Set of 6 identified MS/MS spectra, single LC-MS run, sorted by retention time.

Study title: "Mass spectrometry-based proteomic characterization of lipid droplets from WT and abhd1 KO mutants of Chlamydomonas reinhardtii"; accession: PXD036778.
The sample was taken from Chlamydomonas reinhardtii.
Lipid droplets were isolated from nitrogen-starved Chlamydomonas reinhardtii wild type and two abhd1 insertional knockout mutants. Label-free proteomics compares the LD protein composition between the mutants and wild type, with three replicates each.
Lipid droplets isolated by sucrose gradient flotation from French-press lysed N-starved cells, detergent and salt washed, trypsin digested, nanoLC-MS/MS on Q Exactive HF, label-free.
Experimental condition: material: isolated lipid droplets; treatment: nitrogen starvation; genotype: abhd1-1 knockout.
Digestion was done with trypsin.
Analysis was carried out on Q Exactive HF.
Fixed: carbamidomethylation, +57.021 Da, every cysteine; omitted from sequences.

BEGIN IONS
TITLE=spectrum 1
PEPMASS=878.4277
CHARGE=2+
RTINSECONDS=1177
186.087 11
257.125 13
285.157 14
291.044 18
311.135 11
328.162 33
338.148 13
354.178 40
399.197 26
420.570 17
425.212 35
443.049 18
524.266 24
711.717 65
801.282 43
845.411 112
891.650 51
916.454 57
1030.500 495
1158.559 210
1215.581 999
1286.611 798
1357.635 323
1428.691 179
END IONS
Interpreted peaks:
- y11, 845.41
- y12, 916.45
- y14, 1030.50
- y16, 1158.56
- y17, 1215.58
- y18, 1286.61
- y19, 1357.64
- y20, 1428.69
- b4, 328.16
- b5, 399.20
- b4-NH3, 311.14
- int GQ, 186.09
- int AGQ, 257.13
Peptide call: AAGQAAAGGAGGAGGAAGTAGGAR
Assignment confidence: high, 90%
Lower-ranked matches: none found
Modified residues: none
Molecular formula: C68H114N28O27
Backbone bonds with an ion: 8 of 23
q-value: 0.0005

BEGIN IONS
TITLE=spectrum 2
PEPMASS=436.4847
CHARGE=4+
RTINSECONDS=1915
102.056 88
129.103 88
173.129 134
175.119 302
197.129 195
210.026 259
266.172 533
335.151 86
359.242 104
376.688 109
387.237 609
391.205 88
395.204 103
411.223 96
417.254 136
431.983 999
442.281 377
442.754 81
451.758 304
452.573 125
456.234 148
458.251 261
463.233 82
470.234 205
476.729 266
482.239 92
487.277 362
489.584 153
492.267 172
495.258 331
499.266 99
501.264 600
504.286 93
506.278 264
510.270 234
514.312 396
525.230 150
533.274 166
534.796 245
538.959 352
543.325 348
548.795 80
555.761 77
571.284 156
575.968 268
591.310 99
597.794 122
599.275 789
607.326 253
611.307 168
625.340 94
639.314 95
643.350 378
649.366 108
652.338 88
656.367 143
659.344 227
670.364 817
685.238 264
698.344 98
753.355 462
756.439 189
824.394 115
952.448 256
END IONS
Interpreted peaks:
- y1, 175.12
- y4²⁺, 266.17
- y6²⁺, 387.24
- y7²⁺, 451.76
- y8²⁺, 487.28
- y11³⁺, 458.25
- y12³⁺, 501.26
- y13³⁺, 538.96
- y4-NH3, 514.31
- y5-NH3, 643.35
- y6-NH3, 756.44
- y7-H2O²⁺, 442.75
- b4-NH3, 510.27
- b5-NH3, 639.31
- b6-NH3, 753.36
- b6-H2O²⁺, 376.69
- b7-NH3, 824.39
- b8-H2O, 952.45
- b8-H2O²⁺, 476.73
- b9-H2O²⁺, 533.27
- b10-H2O²⁺, 597.79
- prec-H2O⁴⁺, 431.98
- imm E, 102.06
Peptide call: QLERENAELESRIR
Assignment confidence: very high, 99%
Lower-ranked matches: none found
Modified residues: none
Molecular formula: C71H123N25O26
Backbone bonds with an ion: 8 of 13
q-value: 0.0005

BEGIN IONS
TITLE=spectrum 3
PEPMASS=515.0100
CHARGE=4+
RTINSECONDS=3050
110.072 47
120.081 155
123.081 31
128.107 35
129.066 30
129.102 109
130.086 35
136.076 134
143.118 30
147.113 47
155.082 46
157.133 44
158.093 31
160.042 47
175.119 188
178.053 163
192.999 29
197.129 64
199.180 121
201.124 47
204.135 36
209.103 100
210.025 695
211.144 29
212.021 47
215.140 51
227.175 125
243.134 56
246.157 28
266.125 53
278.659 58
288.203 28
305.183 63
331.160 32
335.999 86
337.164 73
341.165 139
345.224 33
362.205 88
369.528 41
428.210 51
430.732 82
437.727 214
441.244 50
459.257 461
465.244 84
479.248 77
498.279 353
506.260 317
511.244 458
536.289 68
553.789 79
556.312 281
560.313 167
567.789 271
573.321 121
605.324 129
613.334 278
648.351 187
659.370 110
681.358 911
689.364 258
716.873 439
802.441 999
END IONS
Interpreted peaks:
- y1, 147.11
- y2, 204.14
- y3, 305.18
- y4, 362.21
- y5, 459.26
- y6, 556.31
- y6²⁺, 278.66
- y7, 613.33
- b2, 209.10
- b3, 266.13
- b4, 337.16
- b8²⁺, 437.73
- b9²⁺, 511.24
- b9³⁺, 341.17
- b10²⁺, 567.79
- y1-H2O, 129.10
- y1-NH3, 130.09
- y5-H2O, 441.24
- imm H, 110.07
- imm F, 120.08
- imm Y, 136.08
Peptide call: AHGAPFRHM(+15.99)LFYGPPGTGK
Assignment confidence: very high, 99%
Lower-ranked matches: none found
Modified residues: oxidation on M9
Molecular formula: C95H137N27O23S
Backbone bonds with an ion: 13 of 18
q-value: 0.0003

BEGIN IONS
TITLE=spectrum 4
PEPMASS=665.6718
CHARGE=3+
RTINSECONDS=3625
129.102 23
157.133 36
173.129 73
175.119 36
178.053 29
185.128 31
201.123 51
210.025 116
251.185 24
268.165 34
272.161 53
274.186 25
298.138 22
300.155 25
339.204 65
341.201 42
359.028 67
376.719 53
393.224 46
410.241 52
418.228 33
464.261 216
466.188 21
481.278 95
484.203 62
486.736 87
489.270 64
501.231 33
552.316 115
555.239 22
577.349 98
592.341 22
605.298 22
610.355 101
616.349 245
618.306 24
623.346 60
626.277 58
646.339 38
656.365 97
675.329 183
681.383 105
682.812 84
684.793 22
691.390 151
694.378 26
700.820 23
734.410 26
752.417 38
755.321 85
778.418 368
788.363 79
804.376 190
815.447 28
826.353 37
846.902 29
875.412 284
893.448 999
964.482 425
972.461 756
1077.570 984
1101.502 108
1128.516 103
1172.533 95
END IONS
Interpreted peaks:
- y4, 418.23
- y5, 489.27
- y6, 618.31
- y7, 675.33
- y8, 804.38
- y9, 875.41
- y10, 972.46
- y10²⁺, 486.74
- y11, 1101.50
- y12, 1172.53
- b2, 201.12
- b3, 272.16
- b7, 610.36
- b8, 681.38
- b9, 752.42
- y1-H2O, 129.10
- b7-H2O, 592.34
- b9-H2O, 734.41
- a2, 173.13
- int APV, 268.17
- int AEP, 298.14
- int VAAP, 339.20
- int PVAAA, 410.24
- int PVAAAA, 481.28
- int PAEGE, 484.20
- int PAEGEA, 555.24
Peptide call: TVAAPVAAAAAEPAEGEAAEAK
Assignment confidence: very high, 99%
Lower-ranked matches: none found
Modified residues: none
Molecular formula: C85H139N23O32
Backbone bonds with an ion: 14 of 21
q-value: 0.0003

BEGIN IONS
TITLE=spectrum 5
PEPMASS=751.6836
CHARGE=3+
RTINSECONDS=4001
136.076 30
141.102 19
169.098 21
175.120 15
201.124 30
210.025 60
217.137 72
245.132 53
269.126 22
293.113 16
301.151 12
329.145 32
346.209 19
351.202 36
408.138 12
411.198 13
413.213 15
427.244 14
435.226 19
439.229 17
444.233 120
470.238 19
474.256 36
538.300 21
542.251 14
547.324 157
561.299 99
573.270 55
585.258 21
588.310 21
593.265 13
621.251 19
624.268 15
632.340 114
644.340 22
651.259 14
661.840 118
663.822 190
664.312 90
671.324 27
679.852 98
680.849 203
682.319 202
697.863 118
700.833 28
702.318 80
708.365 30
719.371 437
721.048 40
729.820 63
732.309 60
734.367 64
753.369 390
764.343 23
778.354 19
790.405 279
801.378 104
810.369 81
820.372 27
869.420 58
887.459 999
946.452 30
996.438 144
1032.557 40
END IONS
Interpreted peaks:
- y3, 346.21
- y5, 561.30
- y6, 632.34
- y7, 719.37
- y8, 790.41
- y9, 887.46
- y9²⁺, 444.23
- b2, 245.13
- b6, 573.27
- b8, 801.38
- y2-NH3, 201.12
- y9-H2O²⁺, 435.23
- y20-NH3²⁺, 996.44
- a2, 217.14
- int PA-CO, 141.10
- int PA, 169.10
- int EY, 293.11
- int VDGG, 329.15
- int YED, 408.14
- imm Y, 136.08
Peptide call: MLVDGGVEYEDGTPASASQQAK
Assignment confidence: high, 90%
Lower-ranked matches: none found
Modified residues: none
Molecular formula: C94H149N25O37S
Backbone bonds with an ion: 9 of 21
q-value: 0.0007

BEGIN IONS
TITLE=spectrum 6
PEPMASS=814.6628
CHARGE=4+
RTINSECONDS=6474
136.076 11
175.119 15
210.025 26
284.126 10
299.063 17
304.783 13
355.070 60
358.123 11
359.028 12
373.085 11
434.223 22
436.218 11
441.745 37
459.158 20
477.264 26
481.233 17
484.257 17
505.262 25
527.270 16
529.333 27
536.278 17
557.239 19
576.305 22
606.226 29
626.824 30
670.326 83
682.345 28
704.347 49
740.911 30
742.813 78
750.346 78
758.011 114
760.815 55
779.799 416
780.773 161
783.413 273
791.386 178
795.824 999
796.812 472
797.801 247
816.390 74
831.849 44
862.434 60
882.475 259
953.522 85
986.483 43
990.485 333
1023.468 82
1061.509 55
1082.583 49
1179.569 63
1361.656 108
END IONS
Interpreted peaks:
- y4, 434.22
- y5, 505.26
- y6, 576.31
- y8, 704.35
- y9, 791.39
- y10, 862.43
- y12, 990.49
- y13, 1061.51
- y17, 1361.66
- b4, 557.24
- b5, 670.33
- b6, 783.41
- b7, 882.48
- b7²⁺, 441.75
- b8, 953.52
- b8²⁺, 477.26
- b9, 1082.58
- b11-H2O²⁺, 626.82
- imm Y, 136.08
Peptide call: HYQQLLVAETSPTAAAAAAGAATAGAASGAAATGEK
Assignment confidence: high, 90%
Lower-ranked matches: none found
Modified residues: none
Molecular formula: C138H223N41O50
Backbone bonds with an ion: 15 of 35
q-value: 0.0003